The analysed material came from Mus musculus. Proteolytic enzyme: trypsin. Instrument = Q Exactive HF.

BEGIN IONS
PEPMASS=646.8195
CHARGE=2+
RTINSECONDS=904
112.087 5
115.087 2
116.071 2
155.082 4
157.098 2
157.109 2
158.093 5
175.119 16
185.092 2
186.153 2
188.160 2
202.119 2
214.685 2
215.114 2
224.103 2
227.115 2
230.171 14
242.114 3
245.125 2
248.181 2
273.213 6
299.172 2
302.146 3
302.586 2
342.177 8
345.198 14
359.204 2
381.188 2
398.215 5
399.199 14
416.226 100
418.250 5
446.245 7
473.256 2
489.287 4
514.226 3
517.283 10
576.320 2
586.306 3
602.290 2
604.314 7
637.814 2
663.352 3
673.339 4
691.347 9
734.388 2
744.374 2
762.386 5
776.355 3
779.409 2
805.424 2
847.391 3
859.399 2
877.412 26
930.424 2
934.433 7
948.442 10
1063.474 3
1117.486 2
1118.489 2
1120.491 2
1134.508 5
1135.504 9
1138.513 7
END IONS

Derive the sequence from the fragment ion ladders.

At charge 2+, a precursor m/z of 646.8195 gives a neutral mass of 1291.624 Da.

y series, reading in from the C-terminus, initial value water plus a proton (19.018):
y1 175.119: +156.101 = R
y3 359.204: +184.085 = a gap, perhaps P + S
y4 416.226: +57.022 = G
y 602.290: +186.064 = a gap, perhaps W, or A + D, or E + G
y 776.355: +174.065 = a mass that would fit S + S
y 847.391: +71.036 = A
y 948.442: +101.051 = T
The last y ion falls 344.19 short of MH+, which corresponds to D with the terminal +229.16

With a proton (1.007) as the starting point, the b ladder from the N-terminus reads:
b1 345.198: +344.191 = D with the terminal +229.16
b2 446.245: +101.047 = T
b3 517.283: +71.038 = A
b4 604.314: +87.031 = S
b5 691.347: +87.033 = S
b6 762.386: +71.039 = A
b7 877.412: +115.026 = a mass that would fit D
b8 934.433: +57.021 = G
End of the b ladder to MH+ - H2O: 340.19 = a stretch that the mass alone does not identify

Sequence with mass gaps: [TMT6plex]-DTASSA[115.026]G[184.085]R.

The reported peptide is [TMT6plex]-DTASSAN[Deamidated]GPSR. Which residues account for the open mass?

The gap of 115.026 is N[Deamidated], calculated 115.027.
The gap of 184.085 is PS, calculated 184.085.
Its calculated mass is 1291.621 Da, and the precursor gives 1291.624.

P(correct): 99%
Peak identities:
y1 175.119
y3 359.204
y4 416.226
y6 602.290
y8 776.355
y9 847.391
y10 948.442
b1 345.198
b2 446.245
b3 517.283
b4 604.314
b5 691.347
b6 762.386
b7 877.412
b8 934.433
y1-H2O 157.109
y1-NH3 158.093
y2-NH3 245.125
y3-NH3 342.177
y4-H2O 398.215
y4-NH3 399.199
y5-NH3 514.226
y10-H2O 930.424
b4-H2O 586.306
b5-H2O 673.339
b6-H2O 744.374
b7-H2O 859.399
a2 418.250
a3 489.287
a4 576.320
a5 663.352
a6 734.388
prec-H2O++ 637.814
GP internal 155.082
PS-CO internal 157.098
PS internal 185.092
GPS-H2O internal 224.103
GPS internal 242.114
immonium R-NH3 112.087
whole tag 230.171